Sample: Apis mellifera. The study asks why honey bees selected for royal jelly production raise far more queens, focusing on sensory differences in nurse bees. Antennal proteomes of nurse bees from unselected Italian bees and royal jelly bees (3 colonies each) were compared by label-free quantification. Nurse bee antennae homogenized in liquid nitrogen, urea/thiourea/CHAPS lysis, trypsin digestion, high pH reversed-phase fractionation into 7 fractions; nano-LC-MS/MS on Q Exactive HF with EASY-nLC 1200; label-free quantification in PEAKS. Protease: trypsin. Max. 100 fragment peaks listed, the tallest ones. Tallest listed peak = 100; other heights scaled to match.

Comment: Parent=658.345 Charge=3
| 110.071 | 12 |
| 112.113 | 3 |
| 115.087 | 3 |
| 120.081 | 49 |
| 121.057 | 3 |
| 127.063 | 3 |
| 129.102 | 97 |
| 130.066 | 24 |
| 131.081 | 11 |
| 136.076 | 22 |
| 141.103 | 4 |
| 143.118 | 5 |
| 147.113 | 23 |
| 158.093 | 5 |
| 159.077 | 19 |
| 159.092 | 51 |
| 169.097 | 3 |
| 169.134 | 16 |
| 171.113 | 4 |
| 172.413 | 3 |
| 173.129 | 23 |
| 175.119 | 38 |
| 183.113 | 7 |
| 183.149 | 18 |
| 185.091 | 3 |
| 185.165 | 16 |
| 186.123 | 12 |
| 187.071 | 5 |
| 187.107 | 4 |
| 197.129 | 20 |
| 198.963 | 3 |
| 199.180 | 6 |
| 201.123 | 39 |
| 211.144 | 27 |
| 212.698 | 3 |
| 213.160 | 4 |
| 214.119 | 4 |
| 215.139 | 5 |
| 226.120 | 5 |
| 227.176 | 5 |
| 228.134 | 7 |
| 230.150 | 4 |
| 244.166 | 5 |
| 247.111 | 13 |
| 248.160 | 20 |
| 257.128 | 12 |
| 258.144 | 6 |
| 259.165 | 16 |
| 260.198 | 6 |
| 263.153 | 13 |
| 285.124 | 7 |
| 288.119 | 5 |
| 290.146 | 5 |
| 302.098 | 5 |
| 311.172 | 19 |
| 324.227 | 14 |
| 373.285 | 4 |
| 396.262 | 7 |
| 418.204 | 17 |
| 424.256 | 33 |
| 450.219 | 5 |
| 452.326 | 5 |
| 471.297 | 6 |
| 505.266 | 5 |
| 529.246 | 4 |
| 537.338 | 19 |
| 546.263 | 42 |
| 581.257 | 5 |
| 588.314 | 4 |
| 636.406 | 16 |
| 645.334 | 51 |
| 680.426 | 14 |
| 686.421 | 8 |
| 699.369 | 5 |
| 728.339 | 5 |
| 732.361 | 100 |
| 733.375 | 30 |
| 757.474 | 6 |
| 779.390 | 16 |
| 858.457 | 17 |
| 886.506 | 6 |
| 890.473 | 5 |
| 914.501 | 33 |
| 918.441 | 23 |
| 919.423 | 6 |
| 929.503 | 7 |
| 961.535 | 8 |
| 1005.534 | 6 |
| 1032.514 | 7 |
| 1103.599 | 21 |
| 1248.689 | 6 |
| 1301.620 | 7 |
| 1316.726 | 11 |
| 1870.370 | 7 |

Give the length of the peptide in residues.
Its length is 16 residues.

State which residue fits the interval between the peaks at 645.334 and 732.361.
The residue mass of serine (S) is 87.032, which matches the gap of 87.027.

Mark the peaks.
mz,ion
175.119,y1 +R
290.146,y2 +D
418.204,y3 +Q
546.263,y4 +Q
645.334,y5 +V
732.361,y6 +S
918.441,y7 +W
929.503,y15^2
680.426,b6
158.093,y1-NH3
201.123,a2
324.227,int. PLL
452.326,int. LKPL
471.297,int. PLLF
120.081,Imm-F
159.092,Imm-W

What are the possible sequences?
DLKPLLFNNWSVQQDR - secure

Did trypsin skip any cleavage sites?
None were missed.